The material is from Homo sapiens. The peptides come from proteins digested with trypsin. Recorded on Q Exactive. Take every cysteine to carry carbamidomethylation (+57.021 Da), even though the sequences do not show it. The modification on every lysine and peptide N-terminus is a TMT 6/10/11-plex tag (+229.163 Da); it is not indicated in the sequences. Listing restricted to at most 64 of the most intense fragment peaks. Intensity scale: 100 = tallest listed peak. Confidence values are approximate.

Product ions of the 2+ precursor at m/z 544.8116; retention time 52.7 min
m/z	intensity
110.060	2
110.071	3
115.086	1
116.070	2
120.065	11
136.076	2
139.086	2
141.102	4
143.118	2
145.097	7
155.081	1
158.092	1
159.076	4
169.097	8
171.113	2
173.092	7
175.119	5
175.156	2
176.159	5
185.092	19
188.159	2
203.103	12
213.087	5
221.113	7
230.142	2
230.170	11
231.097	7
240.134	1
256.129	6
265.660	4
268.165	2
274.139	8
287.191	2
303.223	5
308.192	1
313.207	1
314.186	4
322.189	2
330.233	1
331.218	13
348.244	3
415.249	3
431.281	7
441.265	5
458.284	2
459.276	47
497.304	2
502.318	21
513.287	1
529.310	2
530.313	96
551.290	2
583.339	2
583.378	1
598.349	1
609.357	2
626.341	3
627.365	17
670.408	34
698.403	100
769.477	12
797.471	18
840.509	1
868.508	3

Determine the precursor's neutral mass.
Neutral mass: 1087.609 Da; formula: (m/z − 1.00728) × 2.

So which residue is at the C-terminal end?
Threonine, written T.

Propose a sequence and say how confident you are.
TQAPAVATT
Confidence: 99%

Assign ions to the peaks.
mz,ion
120.065,y1 +T
221.113,y2 +T
331.218,b1 +T
459.276,b2 +Q
530.313,b3 +A
627.365,b4 +P
698.403,b5 +A
797.471,b6 +V
868.508,b7 +A
203.103,y2-H2O
274.139,y3-H2O
441.265,b2-H2O
513.287,b3-NH3
609.357,b4-H2O
303.223,a1
431.281,a2
502.318,a3
670.408,a5
769.477,a6
840.509,a7
141.102,internal-AP-CO
143.118,internal-AV-CO
145.097,internal-AT-CO
155.081,internal-AT-H2O
169.097,internal-AP
171.113,internal-AV
173.092,internal-AT
240.134,internal-APA
268.165,internal-PAV
230.170,tag ion

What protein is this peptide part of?
Small ribosomal subunit protein uS5 (RPS2, P15880), residues 285 to 293.

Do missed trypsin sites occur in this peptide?
None.

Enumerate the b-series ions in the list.
b1, b2, b3, b4, b5, b6 and b7.